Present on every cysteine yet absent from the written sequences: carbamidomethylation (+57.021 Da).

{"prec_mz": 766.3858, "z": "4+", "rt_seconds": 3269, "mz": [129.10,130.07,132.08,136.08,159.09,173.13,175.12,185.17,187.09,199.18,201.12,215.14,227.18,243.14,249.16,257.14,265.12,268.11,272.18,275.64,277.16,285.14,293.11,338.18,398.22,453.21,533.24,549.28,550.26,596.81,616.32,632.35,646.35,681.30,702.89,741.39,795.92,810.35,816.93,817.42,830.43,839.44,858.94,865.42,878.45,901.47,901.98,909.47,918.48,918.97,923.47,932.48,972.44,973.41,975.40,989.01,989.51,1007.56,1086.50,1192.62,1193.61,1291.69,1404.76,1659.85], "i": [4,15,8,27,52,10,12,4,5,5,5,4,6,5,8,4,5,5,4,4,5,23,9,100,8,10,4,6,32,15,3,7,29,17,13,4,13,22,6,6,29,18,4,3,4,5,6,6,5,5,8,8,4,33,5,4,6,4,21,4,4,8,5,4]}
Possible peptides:
#1 FHLTEIHSLNVLEGSWILYEMPN(+0.98)YR, 0.99
Monoisotopic mass: 3061.5008 Da
Mass error: +4.3 ppm
Share of listed intensity explained: 83%
Protein: Gamma-crystallin B (CRYGB, P07316)
Position in protein: 117-141
Neutral mass: 3061.514 Da
Assigned peaks:
* 175.12 = y_1
* 338.18 = y_2
* 453.21 = y_3
* 550.26 = y_4
* 275.64 = y_4^2+
* 681.30 = y_5
* 810.35 = y_6
* 973.41 = y_7
* 1086.50 = y_8
* 285.14 = b_2
* 398.22 = b_3
* 741.39 = b_6
* 878.45 = b_7
* 1192.62 = b_10
* 596.81 = b_10^2+
* 1291.69 = b_11
* 646.35 = b_11^2+
* 1404.76 = b_12
* 702.89 = b_12^2+
* 795.92 = b_14^2+
* 839.44 = b_15^2+
* 932.48 = b_16^2+
* 989.01 = b_17^2+
* 533.24 = y_4-NH3
* 1659.85 = b_15-H2O
* 830.43 = b_15-H2O^2+
* 923.47 = b_16-H2O^2+
* 257.14 = a_2
* 173.13 = int SL-CO
* 199.18 = int IL-CO
* 201.12 = int SL
* 215.14 = int LT
* 227.18 = int IL
* 243.14 = int EI
* 249.16 = int LY-CO
* 265.12 = int YE-CO
* 277.16 = int LY
* 293.11 = int YE
* 136.08 = Imm-Y
* 159.09 = Imm-W
* 989.51 = b_17^2+ iso1

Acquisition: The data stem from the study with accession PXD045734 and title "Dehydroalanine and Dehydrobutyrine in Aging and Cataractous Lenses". This sample is of Homo sapiens origin. Conditions of this sample: material: lens fiber cells; extract: urea-insoluble fraction; lens region: inner nucleus. Enzymatic digestion was performed using trypsin. Tandem mass spectra were obtained on Q Exactive by means of HCD fragmentation.